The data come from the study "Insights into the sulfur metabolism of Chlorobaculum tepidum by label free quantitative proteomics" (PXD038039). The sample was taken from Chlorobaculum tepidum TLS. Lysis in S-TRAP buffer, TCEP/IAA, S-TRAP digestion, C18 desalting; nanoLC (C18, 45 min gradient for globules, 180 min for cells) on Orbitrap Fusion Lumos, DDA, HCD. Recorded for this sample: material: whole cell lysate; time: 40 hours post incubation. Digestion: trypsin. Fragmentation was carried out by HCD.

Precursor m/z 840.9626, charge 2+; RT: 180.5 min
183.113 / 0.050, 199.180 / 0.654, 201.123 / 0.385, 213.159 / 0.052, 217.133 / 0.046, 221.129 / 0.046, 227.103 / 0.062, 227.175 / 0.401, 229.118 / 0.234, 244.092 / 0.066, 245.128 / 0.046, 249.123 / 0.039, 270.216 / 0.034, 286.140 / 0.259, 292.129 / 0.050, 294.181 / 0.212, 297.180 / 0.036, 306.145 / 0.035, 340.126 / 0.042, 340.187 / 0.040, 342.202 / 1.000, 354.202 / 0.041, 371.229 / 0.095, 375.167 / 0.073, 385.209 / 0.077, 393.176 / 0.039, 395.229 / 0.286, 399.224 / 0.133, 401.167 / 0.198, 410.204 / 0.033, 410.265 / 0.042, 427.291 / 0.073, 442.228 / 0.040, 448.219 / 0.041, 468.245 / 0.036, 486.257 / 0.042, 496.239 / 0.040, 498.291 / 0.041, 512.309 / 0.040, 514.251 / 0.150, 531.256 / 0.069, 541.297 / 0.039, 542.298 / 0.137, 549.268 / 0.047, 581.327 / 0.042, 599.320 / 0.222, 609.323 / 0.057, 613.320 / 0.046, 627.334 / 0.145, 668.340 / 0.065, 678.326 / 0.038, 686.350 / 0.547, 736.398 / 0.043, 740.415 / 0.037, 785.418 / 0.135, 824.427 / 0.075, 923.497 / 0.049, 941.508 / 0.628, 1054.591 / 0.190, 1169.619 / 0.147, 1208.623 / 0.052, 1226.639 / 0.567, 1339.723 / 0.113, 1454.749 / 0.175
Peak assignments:
294.18	y2
395.23	y3
542.30	y4
599.32	y5
686.35	y6
785.42	y7
941.51	y9
1054.59	y10
1169.62	y11
1226.64	y12
1339.72	y13
1454.75	y14
227.18	b2
342.20	b3
512.31	b5
627.33	b6
740.42	b7
668.34	y6-18
824.43	y8-18
923.50	y9-18
1208.62	y12-18
609.32	b6-18
199.18	a2
201.12	internal-LD-28
213.16	internal-IV
221.13	internal-FT-28
229.12	internal-LD
249.12	internal-FT
286.14	internal-DIG
292.13	internal-SGF
306.15	internal-GFT
385.21	internal-GDIV
393.18	internal-SGFT
399.22	internal-LDIG
401.17	internal-DIGD
First choice: LLDIGDIVGVSGFTFK (almost certain, 99%)
Mods: none
Molecular formula: C79H125N17O23
Calculated monoisotopic mass: 1679.9134 Da
Mass error: -1.7 ppm
Bonds covered: 12 of 15